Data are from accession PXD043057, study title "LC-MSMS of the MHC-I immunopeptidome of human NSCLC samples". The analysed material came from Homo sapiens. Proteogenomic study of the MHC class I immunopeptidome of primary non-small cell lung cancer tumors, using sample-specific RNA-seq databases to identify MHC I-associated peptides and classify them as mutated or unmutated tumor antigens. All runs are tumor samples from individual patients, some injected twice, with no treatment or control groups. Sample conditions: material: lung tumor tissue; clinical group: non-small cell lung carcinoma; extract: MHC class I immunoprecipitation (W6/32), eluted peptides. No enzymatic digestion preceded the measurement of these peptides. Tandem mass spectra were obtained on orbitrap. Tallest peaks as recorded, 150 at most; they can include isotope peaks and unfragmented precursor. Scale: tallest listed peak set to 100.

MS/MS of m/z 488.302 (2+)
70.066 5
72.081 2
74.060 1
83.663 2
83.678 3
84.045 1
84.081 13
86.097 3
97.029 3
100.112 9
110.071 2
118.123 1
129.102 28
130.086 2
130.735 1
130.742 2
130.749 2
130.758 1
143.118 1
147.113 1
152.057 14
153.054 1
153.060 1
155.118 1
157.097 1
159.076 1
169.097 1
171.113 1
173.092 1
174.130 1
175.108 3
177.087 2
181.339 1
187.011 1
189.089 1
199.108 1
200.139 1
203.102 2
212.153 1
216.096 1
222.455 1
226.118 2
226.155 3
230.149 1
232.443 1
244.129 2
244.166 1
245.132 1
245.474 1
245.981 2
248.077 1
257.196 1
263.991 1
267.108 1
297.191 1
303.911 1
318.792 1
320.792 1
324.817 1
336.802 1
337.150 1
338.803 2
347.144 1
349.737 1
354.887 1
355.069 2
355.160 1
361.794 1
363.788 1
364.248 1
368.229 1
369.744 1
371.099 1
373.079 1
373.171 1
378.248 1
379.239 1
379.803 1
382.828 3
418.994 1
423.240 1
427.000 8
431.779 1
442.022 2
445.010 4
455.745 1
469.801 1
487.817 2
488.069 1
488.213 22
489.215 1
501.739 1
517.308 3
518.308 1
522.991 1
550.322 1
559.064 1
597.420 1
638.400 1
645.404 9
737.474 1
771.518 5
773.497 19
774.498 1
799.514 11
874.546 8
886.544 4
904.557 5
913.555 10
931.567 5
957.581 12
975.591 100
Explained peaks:
mz,ion
177.087,y(2) +SA
517.308,y(5) +RAI
645.404,y(6) +K
773.497,y(7) +K
874.546,y(8) +T
203.102,b(2) +TT
230.149,b(4)++ +KK
799.514,b(7) +RAI
886.544,b(8) +S
159.076,y(2)-H2O
378.248,y(7)-H2O++
74.060,a(1)
175.108,a(2)
771.518,a(7)
975.591,p
84.081,immonium K-NH3
86.097,immonium L/I
518.308,y(5) 13C
774.498,y(7) 13C
Rank 1: TTKKRAISA
Confidence: 0.99
Mods: none
Elemental formula: C41H78N14O13
Calculated monoisotopic mass: 974.5873 Da
Intensity explained: 47%
Bond coverage: 6 of 8
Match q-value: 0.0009
Observed mass: 974.589 Da